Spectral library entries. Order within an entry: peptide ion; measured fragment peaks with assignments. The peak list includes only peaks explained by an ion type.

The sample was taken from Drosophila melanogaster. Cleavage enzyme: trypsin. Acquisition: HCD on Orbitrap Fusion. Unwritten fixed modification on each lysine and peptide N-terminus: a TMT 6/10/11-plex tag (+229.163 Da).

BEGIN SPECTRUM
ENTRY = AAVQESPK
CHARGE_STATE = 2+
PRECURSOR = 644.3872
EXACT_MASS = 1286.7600
MZ 228.134 INT 2 (int(VQ))
MZ 230.114 INT 3 (int(QE-CO))
MZ 230.170 INT 93 (whole tag)
MZ 258.108 INT 2 (int(QE))
MZ 273.212 INT 26 (a1)
MZ 299.171 INT 2 (int(AVQ))
MZ 301.207 INT 50 (b1)
MZ 344.250 INT 18 (a2)
MZ 345.140 INT 2 (int(QES))
MZ 372.244 INT 74 (b2)
MZ 376.276 INT 22 (y1)
MZ 443.318 INT 16 (a3)
MZ 471.313 INT 54 (b3)
MZ 473.329 INT 100 (y2)
MZ 542.350 INT 5 (y3-H2O)
MZ 560.361 INT 50 (y3)
MZ 571.377 INT 8 (a4)
MZ 599.372 INT 39 (b4)
MZ 635.383 INT 7 (p-H2O++)
MZ 635.876 INT 10 (p-NH3++)
MZ 671.393 INT 6 (y4-H2O)
MZ 689.404 INT 27 (y4)
MZ 700.420 INT 13 (a5)
MZ 728.415 INT 53 (b5)
MZ 787.452 INT 10 (a6)
MZ 797.437 INT 5 (b6-H2O)
MZ 799.452 INT 6 (y5-H2O)
MZ 800.435 INT 12 (y5-NH3)
MZ 815.447 INT 43 (b6)
MZ 817.463 INT 32 (y5)
MZ 916.532 INT 20 (y6)
MZ 987.569 INT 20 (y7)
END SPECTRUM
Confidence: secure, 99%

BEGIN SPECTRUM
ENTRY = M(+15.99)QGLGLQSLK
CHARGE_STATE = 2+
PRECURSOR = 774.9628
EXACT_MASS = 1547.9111
MZ 230.170 INT 19 (whole tag)
MZ 376.276 INT 13 (y1)
MZ 377.206 INT 3 (b1)
MZ 441.266 INT 4 (b2-CH4SO)
MZ 489.360 INT 5 (y2)
MZ 498.288 INT 5 (b3-CH4SO)
MZ 505.264 INT 1 (b2)
MZ 576.392 INT 8 (y3)
MZ 611.372 INT 6 (b4-CH4SO)
MZ 668.393 INT 5 (b5-CH4SO)
MZ 675.370 INT 1 (b4)
MZ 687.423 INT 2 (y4-NH3)
MZ 704.451 INT 6 (y4)
MZ 732.393 INT 1 (b5)
MZ 742.964 INT 100 (p-CH4SO++)
MZ 781.477 INT 5 (b6-CH4SO)
MZ 817.535 INT 3 (y5)
MZ 874.557 INT 9 (y6)
MZ 909.537 INT 5 (b7-CH4SO)
MZ 987.641 INT 2 (y7)
MZ 996.568 INT 4 (b8-CH4SO)
MZ 1044.662 INT 6 (y8)
MZ 1109.652 INT 2 (b9-CH4SO)
MZ 1155.696 INT 2 (y9-NH3)
MZ 1172.722 INT 3 (y9)
END SPECTRUM
Confidence: secure, 99%

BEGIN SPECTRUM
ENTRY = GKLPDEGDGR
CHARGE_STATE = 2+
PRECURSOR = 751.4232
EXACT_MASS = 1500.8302
MZ 157.109 INT 1 (y1-H2O)
MZ 158.093 INT 5 (y1-NH3)
MZ 175.120 INT 8 (y1)
MZ 215.115 INT 6 (y2-NH3)
MZ 230.171 INT 23 (whole tag)
MZ 232.141 INT 100 (y2)
MZ 287.193 INT 3 (b1)
MZ 330.142 INT 2 (y3-NH3)
MZ 347.169 INT 1 (y3)
MZ 404.191 INT 15 (y4)
MZ 485.313 INT 13 (b5++)
MZ 515.224 INT 6 (y5-H2O)
MZ 516.208 INT 1 (y5-NH3)
MZ 533.234 INT 47 (y5)
MZ 549.835 INT 2 (b6++)
MZ 616.458 INT 6 (a2)
MZ 631.235 INT 1 (y6-NH3)
MZ 635.860 INT 8 (b8++)
MZ 644.453 INT 16 (b2)
MZ 664.375 INT 1 (b9++)
MZ 729.543 INT 7 (a3)
MZ 742.422 INT 6 (p-H2O++)
MZ 742.916 INT 13 (p-NH3++)
MZ 745.316 INT 8 (y7)
MZ 757.537 INT 10 (b3)
MZ 858.401 INT 2 (y8)
MZ 969.620 INT 14 (b5)
MZ 1098.664 INT 2 (b6)
MZ 1270.715 INT 8 (b8)
END SPECTRUM
Confidence: secure, 99%